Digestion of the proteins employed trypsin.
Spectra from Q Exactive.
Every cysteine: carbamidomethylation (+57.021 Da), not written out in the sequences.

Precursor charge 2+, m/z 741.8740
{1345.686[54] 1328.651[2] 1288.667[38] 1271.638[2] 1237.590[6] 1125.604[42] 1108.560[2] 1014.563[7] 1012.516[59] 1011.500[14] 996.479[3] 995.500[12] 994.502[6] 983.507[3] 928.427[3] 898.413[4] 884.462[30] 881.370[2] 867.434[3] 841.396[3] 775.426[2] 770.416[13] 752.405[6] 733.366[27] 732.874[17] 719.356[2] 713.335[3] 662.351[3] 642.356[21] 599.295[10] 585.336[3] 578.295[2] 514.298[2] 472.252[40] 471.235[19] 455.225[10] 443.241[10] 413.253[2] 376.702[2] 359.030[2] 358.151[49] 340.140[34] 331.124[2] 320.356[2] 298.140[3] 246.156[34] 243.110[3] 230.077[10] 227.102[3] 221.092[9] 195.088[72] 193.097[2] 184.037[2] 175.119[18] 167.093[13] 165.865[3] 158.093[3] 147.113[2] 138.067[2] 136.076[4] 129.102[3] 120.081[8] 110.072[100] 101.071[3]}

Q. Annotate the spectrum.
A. {"imm. Q": 101.071, "imm. H": 110.072, "imm. Y": 136.076, "y1-NH3": 158.093, "a2": 167.093, "y1": 175.119, "GY-CO internal": 193.097, "b2": 195.088, "GY internal": 221.092, "PE internal": 227.102, "QN internal": 243.110, "y2": 246.156, "PEA internal": 298.140, "b3-H2O": 340.140, "b3": 358.151, "y7-H2O++": 376.702, "a4": 443.241, "y4-NH3": 455.225, "b4": 471.235, "y4": 472.252, "y5": 585.336, "b5": 599.295, "y6": 642.356, "b6": 713.335, "p-H2O++": 732.874, "p-NH3++": 733.366, "y7-H2O": 752.405, "y7": 770.416, "b7": 841.396, "y8-NH3": 867.434, "y8": 884.462, "b8": 898.413, "a9": 983.507, "y9-H2O": 994.502, "b9": 1011.500, "y9": 1012.516, "b10": 1108.560, "y10": 1125.604, "b11": 1237.590, "y11-NH3": 1271.638, "y11": 1288.667, "y12-NH3": 1328.651, "y12": 1345.686}

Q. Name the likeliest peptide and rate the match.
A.
1. HGYIQNQGLPEAR [99%]

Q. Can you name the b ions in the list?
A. b2, b3, b4, b5, b6, b7, b8, b9, b10 and b11.

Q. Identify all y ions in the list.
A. y1, y2, y4, y5, y6, y7, y8, y9, y10, y11 and y12.